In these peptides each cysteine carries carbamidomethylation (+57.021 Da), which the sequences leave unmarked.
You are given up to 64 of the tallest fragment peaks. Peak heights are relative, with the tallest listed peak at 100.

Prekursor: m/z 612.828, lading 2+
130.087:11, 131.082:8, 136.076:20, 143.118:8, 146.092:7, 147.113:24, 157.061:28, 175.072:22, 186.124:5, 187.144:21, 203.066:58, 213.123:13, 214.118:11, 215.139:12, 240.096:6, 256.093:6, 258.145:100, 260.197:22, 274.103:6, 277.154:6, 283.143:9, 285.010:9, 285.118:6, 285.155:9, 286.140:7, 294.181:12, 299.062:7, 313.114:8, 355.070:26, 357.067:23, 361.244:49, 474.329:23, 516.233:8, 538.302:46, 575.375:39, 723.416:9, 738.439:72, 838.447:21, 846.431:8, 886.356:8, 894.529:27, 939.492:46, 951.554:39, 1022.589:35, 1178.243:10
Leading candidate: SDAGK(fo)YTITLK
Chance of being right: 0.90
Mods: formylation on K5 | Formula: C54H89N13O19 | Calculated monoisotopic mass: 1223.6398 Da | Intensity explained: 55% | Cleavages seen: 9 of 10 | Species: Mus musculus | Measured neutral mass: 1223.641 Da | Order not shown by the fragments: S1-D2
Ion assignments:
147.113 → y1
260.197 → y2
361.244 → y3
474.329 → y4
575.375 → y5
738.439 → y6
894.529 → y7
951.554 → y8
1022.589 → y9
203.066 → b2
274.103 → b3
130.087 → y1-NH3
256.093 → b3-H2O
313.114 → b4-H2O
175.072 → a2
186.124 → internal-GK(fo)-CO
187.144 → internal-TI-CO
214.118 → internal-GK(fo)
215.139 → internal-TI
285.155 → internal-AGK(fo)
136.076 → immonium Y

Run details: The specimen is from Mus musculus. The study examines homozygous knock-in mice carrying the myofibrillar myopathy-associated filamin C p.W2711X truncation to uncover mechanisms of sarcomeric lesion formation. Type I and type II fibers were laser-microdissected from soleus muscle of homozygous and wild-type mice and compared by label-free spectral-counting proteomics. Sample details: material: soleus muscle fiber sarcoplasm, laser-microdissected; extract: tryptic digest. Protease: trypsin. Tandem mass spectra were obtained on Q Exactive.